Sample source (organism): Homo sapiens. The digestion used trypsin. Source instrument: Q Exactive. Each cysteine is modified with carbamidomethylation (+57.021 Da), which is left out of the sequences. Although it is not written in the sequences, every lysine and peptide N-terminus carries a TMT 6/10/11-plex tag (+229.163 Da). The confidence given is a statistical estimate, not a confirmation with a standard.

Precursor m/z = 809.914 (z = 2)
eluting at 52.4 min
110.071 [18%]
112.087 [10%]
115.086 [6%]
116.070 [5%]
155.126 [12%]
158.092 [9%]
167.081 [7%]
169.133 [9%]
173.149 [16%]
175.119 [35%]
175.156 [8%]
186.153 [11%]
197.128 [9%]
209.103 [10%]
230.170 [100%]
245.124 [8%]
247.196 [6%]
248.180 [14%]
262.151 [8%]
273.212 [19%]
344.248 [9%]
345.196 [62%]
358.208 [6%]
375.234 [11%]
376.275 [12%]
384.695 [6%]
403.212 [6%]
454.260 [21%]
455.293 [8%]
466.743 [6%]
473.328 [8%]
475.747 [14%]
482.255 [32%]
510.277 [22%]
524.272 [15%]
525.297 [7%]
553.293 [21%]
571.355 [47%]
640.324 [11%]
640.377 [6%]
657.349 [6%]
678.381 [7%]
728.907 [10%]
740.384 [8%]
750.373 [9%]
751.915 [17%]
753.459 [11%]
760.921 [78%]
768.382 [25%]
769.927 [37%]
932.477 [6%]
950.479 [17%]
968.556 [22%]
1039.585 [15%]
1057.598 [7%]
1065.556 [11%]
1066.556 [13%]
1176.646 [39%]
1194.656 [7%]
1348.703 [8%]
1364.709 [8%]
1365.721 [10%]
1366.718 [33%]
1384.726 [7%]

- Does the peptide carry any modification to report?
  Yes. What should be reported: phosphorylation on S7.

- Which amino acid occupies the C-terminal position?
  R (arginine).

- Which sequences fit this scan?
  DHASQLS[Phospho]PVLSR
Posterior probability: 0.99

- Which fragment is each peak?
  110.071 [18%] Imm-H
112.087 [10%] Imm-R-17
115.086 [6%] none
116.070 [5%] none
155.126 [12%] none
158.092 [9%] y1-17
167.081 [7%] none
169.133 [9%] PV-28 internal
173.149 [16%] none
175.119 [35%] y1
175.156 [8%] none
186.153 [11%] none
197.128 [9%] PV internal
209.103 [10%] HA internal
230.170 [100%] cleaved tag
245.124 [8%] y2-17
247.196 [6%] none
248.180 [14%] none
262.151 [8%] y2
273.212 [19%] none
344.248 [9%] none
345.196 [62%] b1
358.208 [6%] y3-17
375.234 [11%] y3
376.275 [12%] none
384.695 [6%] none
403.212 [6%] none
454.260 [21%] a2
455.293 [8%] none
466.743 [6%] none
473.328 [8%] none
475.747 [14%] b7-98^2
482.255 [32%] b2
510.277 [22%] none
524.272 [15%] b8-98^2
525.297 [7%] a3
553.293 [21%] b3
571.355 [47%] y5
640.324 [11%] b4
640.377 [6%] y6-98
657.349 [6%] none
678.381 [7%] none
728.907 [10%] none
740.384 [8%] a5
750.373 [9%] b5-18
751.915 [17%] none
753.459 [11%] y7-98
760.921 [78%] prec-98^2
768.382 [25%] b5
769.927 [37%] none
932.477 [6%] none
950.479 [17%] b7-98
968.556 [22%] y9-98
1039.585 [15%] y10-98
1057.598 [7%] none
1065.556 [11%] none
1066.556 [13%] none
1176.646 [39%] y11-98
1194.656 [7%] none
1348.703 [8%] none
1364.709 [8%] none
1365.721 [10%] none
1366.718 [33%] none
1384.726 [7%] none

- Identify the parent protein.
  Zinc finger CCCH domain-containing protein 3 (ZC3H3, Q8IXZ2), residues 402 to 413.

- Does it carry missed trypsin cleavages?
  No, none.

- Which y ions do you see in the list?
  y1, y2, y3 and y5.